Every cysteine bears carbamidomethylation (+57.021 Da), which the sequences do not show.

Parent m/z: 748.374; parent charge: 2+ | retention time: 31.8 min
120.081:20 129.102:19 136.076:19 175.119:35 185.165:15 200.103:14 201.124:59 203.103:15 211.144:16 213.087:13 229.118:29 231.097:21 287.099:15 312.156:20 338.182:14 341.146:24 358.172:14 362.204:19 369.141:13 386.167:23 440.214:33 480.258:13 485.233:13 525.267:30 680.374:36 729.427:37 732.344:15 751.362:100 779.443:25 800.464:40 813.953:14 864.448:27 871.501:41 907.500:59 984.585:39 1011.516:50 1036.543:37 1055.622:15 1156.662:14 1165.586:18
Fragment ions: {"y4+": 362.204, "y5+": 525.267, "y7+": 751.362, "y8+": 864.448, "y9+": 1011.516, "b4+": 386.167, "b5+": 485.233, "b4-NH3+": 369.141, "a2+": 129.102, "a4+": 358.172, "int(GDN)": 287.099, "imm. F": 120.081, "imm. Y": 136.076}
Shortlist:
1. VGDNVFLPEYGGTK: 90%
Mods: none; Formula: C68H102N16O22; Source protein: 10 kDa heat shock protein, mitochondrial (EmuJ_000320800, A0A068XVC8); Residues: 91-104; Organism: Echinococcus multilocularis; Neutral mass: 1494.733 Da
Likely also present: LVQTALAAGPTVLSR, 2+, precursor 748.94. Ions: y1+ 175.119, y7+ 729.427, y8+ 800.464, y9+ 871.501, y10+ 984.585, y11+ 1055.622, y12+ 1156.662

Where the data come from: The biological material was derived from Echinococcus multilocularis. Recorded for this sample: material: metacestode vesicle tissue; method: nanoLC C18, Q Exactive, data-dependent label-free. The protease here was trypsin. The technique used to fragment the peptides was HCD.